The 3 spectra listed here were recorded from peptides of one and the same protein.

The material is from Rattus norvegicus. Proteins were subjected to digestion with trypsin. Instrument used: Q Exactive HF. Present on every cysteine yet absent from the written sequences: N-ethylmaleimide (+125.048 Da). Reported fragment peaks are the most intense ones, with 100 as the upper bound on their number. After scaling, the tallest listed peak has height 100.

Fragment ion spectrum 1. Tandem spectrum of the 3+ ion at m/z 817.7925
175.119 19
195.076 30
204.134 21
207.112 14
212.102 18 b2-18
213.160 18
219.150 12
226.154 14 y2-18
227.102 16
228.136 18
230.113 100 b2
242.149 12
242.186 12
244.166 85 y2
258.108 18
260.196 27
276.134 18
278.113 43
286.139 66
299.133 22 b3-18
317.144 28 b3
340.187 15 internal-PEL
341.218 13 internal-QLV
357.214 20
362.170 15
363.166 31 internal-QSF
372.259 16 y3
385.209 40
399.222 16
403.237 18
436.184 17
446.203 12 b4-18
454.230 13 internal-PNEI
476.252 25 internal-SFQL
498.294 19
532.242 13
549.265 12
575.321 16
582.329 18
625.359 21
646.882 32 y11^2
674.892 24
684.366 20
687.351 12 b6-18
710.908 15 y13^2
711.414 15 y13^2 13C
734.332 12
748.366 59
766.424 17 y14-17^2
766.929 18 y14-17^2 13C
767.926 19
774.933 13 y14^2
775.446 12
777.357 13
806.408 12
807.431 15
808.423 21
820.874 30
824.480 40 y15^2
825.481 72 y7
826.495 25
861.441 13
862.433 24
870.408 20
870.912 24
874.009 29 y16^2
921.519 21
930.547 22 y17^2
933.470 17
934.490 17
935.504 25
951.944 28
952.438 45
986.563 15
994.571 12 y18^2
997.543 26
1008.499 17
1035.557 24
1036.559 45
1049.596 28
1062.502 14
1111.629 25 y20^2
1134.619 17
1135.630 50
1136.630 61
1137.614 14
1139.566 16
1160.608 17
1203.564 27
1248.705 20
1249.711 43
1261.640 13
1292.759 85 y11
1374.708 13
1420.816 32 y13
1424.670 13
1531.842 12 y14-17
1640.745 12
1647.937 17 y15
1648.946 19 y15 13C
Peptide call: TQSFQLVVQGAPELKPNEIKPK
Probability correct: 99%
Also possible: n/a
Looks chimeric with: SAYNIYVSESFQEAKDESAQGK, 3+, precursor 817.72. Ions: y2 204.134, b4 436.184, b5 549.265, y7 734.332, y10 1062.502, y13 1424.670, y15 1640.745

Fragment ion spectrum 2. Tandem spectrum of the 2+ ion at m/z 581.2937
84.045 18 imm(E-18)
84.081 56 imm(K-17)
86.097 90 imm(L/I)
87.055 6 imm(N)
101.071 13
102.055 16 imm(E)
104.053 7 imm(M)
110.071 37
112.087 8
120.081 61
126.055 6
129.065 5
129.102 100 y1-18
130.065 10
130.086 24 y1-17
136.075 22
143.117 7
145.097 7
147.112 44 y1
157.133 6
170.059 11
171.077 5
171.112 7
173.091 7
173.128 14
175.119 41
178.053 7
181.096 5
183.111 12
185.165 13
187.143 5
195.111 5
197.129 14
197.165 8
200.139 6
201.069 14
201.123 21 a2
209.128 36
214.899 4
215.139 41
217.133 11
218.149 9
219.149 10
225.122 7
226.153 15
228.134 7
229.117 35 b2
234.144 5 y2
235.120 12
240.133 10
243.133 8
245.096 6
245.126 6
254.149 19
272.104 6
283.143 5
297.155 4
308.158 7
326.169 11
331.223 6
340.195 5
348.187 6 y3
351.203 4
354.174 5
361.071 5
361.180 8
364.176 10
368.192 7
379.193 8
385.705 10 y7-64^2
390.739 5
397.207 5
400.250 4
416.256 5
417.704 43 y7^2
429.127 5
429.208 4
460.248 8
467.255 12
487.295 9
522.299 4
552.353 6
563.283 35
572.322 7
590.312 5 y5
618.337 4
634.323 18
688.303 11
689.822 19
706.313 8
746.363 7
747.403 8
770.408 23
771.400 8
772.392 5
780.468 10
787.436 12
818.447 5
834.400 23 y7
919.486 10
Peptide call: LDVPM(ox)ELNSK
Probability correct: 99%
Also possible: n/a

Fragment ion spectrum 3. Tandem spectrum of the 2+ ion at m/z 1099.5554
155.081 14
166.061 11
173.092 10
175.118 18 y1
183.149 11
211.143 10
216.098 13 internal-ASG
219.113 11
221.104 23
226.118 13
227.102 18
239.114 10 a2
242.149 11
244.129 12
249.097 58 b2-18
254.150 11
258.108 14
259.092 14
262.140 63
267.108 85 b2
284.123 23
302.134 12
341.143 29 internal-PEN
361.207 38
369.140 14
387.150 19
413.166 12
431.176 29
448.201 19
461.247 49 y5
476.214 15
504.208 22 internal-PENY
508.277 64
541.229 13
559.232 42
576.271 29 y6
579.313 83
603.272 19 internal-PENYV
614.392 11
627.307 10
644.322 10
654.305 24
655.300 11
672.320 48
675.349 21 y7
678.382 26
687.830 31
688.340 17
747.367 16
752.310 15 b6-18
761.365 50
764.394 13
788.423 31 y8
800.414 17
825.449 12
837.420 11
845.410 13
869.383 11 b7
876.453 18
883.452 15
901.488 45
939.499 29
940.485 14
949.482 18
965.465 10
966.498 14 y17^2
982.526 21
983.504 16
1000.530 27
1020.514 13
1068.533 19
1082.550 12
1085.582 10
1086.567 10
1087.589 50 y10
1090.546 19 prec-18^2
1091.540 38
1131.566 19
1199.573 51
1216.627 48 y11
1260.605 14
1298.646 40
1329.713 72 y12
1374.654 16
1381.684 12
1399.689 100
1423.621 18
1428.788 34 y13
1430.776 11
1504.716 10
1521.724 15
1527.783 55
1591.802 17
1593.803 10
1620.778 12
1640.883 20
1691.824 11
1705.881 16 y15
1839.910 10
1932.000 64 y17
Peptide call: EHPENYVLEWLLVDASGAR
Probability correct: 90%
Also possible: n/a

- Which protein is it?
  Basal cell adhesion molecule (Bcam, Q9ESS6).

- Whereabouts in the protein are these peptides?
  EHPENYVLEWLLVDASGAR (51-69), LDVPMELNSK (186-195), TQSFQLVVQGAPELKPNEIKPK (432-453).

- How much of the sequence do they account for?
  Sequence coverage: 51/624 residues, 8%.